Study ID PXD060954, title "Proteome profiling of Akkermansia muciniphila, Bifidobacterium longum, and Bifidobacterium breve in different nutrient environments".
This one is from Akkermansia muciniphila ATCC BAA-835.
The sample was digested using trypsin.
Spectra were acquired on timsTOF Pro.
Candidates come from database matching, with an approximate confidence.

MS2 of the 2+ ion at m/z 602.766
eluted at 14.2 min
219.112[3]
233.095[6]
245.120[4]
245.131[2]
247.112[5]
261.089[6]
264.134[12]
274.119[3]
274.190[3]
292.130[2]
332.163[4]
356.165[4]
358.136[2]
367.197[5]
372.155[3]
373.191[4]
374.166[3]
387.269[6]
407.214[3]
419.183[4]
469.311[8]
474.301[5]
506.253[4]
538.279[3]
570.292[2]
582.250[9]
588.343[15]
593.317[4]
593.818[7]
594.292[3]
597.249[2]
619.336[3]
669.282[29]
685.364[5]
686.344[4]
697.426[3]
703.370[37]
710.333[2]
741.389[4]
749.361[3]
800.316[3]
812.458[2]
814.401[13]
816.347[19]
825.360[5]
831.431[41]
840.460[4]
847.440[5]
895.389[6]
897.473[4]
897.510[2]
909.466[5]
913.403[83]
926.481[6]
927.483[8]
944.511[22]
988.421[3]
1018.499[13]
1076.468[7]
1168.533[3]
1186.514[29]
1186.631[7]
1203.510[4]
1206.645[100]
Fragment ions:
419.183,y3
582.250,y4
669.282,y5
816.347,y6
913.403,y7
1076.468,y8
292.130,b2
895.389,y7-18
274.119,b2-18
372.155,b3-17
264.134,a2
ID: QYPFSYEDR
Chance of being right: 99%
Organism: Akkermansia muciniphila | Precursor neutral mass: 1203.517 Da
Probably co-isolated: EMLQDNSLVR (2+), giving b2 261.089, y3 387.269, y4 474.301, y5 588.343, y6 703.370, y7 831.431, y8 944.511